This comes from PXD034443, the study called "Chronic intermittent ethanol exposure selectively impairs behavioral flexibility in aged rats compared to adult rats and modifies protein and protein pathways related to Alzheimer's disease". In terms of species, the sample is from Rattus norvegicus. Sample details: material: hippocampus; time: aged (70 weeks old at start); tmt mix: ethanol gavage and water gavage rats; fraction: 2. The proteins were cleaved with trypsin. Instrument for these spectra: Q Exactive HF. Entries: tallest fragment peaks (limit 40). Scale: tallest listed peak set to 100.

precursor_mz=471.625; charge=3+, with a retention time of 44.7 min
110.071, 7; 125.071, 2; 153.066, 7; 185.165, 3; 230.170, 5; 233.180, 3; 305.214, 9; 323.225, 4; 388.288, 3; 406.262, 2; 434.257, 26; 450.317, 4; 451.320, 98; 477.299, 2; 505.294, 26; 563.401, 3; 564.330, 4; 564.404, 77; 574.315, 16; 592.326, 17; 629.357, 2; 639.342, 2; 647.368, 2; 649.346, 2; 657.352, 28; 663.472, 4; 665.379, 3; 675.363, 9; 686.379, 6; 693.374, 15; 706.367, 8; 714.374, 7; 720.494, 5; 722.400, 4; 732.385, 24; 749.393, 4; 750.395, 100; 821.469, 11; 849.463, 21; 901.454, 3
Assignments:
451.32	y(1) +K[TMTpro]
564.40	y(2) +L
663.47	y(3) +V
720.49	y(4) +G
434.26	b(1) +[TMTpro]-E
505.29	b(2) +A
592.33	b(3) +S
693.37	b(4) +T
750.40	b(5) +G
849.46	b(6) +V
574.32	b(3)-H2O
675.36	b(4)-H2O
732.39	b(5)-H2O
406.26	a(1)
477.30	a(2)
564.33	a(3)
665.38	a(4)
722.40	a(5)
821.47	a(6)
305.21	tag ion
Best candidate: [TMTpro]-EASTGVLK[TMTpro]
Confidence: 0.99
Not ruled out: n/a
Modified residues: a TMTpro tag on the N-terminus and a TMTpro tag on K8
Molecular formula: C50[13C]14H111N11[15N]4O19
Precursor neutral mass: 1411.853 Da